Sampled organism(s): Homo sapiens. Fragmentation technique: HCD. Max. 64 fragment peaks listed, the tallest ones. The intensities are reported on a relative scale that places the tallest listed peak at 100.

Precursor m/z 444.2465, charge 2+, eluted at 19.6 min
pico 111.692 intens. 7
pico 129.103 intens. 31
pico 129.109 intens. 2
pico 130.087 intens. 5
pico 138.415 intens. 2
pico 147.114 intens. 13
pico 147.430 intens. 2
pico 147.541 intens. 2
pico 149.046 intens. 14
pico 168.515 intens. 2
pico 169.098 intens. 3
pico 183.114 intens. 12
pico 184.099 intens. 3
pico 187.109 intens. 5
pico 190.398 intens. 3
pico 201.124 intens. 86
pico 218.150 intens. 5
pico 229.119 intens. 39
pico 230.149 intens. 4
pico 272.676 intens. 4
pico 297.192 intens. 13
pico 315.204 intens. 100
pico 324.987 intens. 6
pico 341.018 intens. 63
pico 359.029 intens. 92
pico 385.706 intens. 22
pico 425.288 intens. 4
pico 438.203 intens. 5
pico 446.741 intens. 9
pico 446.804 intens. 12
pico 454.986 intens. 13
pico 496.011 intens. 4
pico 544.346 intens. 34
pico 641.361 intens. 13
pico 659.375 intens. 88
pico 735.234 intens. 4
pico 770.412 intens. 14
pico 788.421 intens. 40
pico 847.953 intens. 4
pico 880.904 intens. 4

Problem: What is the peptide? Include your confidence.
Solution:
  VEDTKPAK - 99%

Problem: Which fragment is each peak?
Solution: 147.114 [y1 +K], 218.150 [y2 +A], 315.204 [y3 +P], 544.346 [y5 +TK], 272.676 [y5^2], 659.375 [y6 +D], 788.421 [y7 +E], 229.119 [b2 +VE], 129.103 [y1-H2O], 130.087 [y1-NH3], 297.192 [y3-H2O], 425.288 [y4-H2O], 641.361 [y6-H2O], 770.412 [y7-H2O], 385.706 [y7-H2O^2], 201.124 [a2], 169.098 [PA internal], 230.149 [TK internal]

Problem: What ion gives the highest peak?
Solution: m/z 315.204 is y3: the last 3 residues (PAK), charge 1+.

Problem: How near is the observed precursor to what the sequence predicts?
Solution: m/z (calc) = 444.2453; error = +2.8 ppm.

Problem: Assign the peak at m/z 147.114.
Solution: That's y1 at m/z 147.114, in other words the last residue (K), charge 1+.